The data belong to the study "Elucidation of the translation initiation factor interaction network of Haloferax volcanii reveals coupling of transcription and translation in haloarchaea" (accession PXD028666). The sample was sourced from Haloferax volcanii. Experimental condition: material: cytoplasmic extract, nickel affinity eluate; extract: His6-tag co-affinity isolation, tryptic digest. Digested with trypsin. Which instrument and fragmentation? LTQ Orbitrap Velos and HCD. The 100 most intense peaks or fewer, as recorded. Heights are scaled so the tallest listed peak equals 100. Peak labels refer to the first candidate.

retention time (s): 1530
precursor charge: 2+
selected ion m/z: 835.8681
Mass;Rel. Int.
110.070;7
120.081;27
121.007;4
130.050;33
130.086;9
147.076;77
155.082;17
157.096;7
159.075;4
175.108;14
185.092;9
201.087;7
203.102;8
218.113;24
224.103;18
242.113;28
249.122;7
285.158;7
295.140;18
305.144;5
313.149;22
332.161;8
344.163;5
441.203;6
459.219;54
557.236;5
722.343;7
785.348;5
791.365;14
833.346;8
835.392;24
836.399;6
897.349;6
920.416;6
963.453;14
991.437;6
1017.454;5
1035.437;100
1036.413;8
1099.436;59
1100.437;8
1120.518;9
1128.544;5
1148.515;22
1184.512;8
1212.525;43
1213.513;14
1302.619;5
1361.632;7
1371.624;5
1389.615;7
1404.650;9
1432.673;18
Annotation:
147.076: y1+ +Q
218.113: y2+ +A
305.144: y3+ +S
459.219: y5+ +PG
785.348: y14++
203.102: b2+ +TT
1099.436: b9+
1212.525: b10+ +L
130.050: y1-NH3+
201.087: y2-NH3+
185.092: b2-H2O+
332.161: b3-H2O+
920.416: b8-CH4SO+
1035.437: b9-CH4SO+
1148.515: b10-CH4SO+
175.108: a2+
155.082: internal-PG
159.075: internal-SA
224.103: internal-PGS-H2O
242.113: internal-PGS
249.122: internal-TF
313.149: internal-PGSA
120.081: imm F
1100.437: b9+ M+1
Proposed sequence: TTFESM(+15.99)RDDLPGSAQ (confidence 98%)
Modified residues: oxidation on M6
Calculated mass: 1669.7254 Da
Share of listed intensity explained: 71%
Backbone bonds with an ion: 7 of 14
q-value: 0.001
Species: Haloferax volcanii
Specificity: one end was not made by the enzyme
Order taken from the database: F3-D9, P11-G12